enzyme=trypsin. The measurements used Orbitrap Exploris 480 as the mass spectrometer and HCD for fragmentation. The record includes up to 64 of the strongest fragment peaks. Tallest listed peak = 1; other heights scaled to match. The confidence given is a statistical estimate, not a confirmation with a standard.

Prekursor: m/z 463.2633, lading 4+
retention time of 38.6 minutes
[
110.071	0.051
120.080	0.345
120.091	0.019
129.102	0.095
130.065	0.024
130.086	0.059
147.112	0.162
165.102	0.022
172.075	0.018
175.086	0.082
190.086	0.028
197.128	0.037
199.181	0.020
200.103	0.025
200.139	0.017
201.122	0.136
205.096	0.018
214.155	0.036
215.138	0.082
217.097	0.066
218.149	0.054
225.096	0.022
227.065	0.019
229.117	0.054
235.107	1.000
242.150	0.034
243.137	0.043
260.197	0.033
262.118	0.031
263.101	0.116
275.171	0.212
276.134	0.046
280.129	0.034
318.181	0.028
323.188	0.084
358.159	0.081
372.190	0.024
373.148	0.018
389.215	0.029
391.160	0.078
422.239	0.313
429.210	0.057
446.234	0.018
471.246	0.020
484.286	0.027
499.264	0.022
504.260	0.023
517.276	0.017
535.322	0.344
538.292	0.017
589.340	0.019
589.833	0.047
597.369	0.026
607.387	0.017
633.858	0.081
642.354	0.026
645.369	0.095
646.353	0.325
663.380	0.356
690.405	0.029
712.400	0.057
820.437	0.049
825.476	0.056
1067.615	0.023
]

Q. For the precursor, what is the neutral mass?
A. 1849.024 Da, i.e. (m/z − 1.00728) × 4.

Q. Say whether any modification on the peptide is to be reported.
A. Nope.

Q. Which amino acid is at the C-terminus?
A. K, that is, lysine.

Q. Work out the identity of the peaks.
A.
y1 +K: 147.112
y2 +I: 260.197
y4 +SH: 484.286
y5 +L: 597.369
y6 +D: 712.400
y7 +I: 825.476
y9 +NK: 1067.615
y11++ +AQ: 633.858
y12++ +L: 690.405
b2 +LE: 243.137
b3 +D: 358.159
b4 +L: 471.246
y1-H2O: 129.102
y1-NH3: 130.086
y10-H2O++: 589.340
y10-NH3++: 589.833
a2: 215.138
imm(H): 110.071

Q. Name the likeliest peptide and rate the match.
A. LEDLLAQNKIDLSHIK [near certain]
Probably mixed in: DFQIFGAK [z=2] - y2 218.149, b2 263.101, y3 275.171, b3 391.160, y4 422.239, y5 535.322, y6 663.380